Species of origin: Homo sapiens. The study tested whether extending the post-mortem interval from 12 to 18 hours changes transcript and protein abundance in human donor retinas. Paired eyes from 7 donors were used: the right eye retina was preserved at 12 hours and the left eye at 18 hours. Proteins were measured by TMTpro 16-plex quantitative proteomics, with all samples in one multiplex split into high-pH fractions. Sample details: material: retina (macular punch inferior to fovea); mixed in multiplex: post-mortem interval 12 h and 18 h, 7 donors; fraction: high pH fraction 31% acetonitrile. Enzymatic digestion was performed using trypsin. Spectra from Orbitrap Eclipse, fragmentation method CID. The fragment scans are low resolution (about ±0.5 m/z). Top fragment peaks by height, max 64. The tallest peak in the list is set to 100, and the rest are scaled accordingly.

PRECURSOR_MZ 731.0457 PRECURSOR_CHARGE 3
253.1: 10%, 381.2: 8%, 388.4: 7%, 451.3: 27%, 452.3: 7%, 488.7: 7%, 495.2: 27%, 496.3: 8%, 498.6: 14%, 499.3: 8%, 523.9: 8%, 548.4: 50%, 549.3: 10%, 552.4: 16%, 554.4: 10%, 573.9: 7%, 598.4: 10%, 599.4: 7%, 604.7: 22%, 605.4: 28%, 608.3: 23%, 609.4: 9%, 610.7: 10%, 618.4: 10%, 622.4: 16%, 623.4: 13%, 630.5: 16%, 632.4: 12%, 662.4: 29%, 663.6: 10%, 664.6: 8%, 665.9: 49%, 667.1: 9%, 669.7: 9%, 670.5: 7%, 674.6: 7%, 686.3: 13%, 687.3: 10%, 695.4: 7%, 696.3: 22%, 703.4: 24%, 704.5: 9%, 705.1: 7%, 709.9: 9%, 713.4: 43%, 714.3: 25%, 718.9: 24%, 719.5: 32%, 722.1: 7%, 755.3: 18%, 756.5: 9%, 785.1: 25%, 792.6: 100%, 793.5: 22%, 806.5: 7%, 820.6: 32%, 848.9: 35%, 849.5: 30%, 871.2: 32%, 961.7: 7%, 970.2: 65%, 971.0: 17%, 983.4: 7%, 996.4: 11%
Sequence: (tmtpro)-MASC(cam)LEVLDLFLNQPH
Estimated probability: 99%
Mods: a TMTpro tag on the N-terminus and carbamidomethylation on C4; Monoisotopic mass: 2190.1138 Da; Bonds covered: 9 of 15; Protein match: Fatty acid synthase (FASN, P49327); Residues: 2088-2103; Neutral mass: 2190.115 Da; Specificity: one end was not made by the enzyme; Order taken from the database: M1-C4, L5-E6, V7-L8, P15-H16
Fragment matches: 253.1: y2, 381.2: y3, 495.2: y4, 608.3: y5, 755.3: y6, 983.4: y8, 598.4: y10++, 719.5: y12++, 996.4: b6, 604.7: b8++, 662.4: b9++, 718.9: b10++, 792.6: b11++, 848.9: b12++, 970.2: b14++, 548.4: b7++ or y9++, 496.3: y4 iso1, 609.4: y5 iso1, 756.5: y6 iso1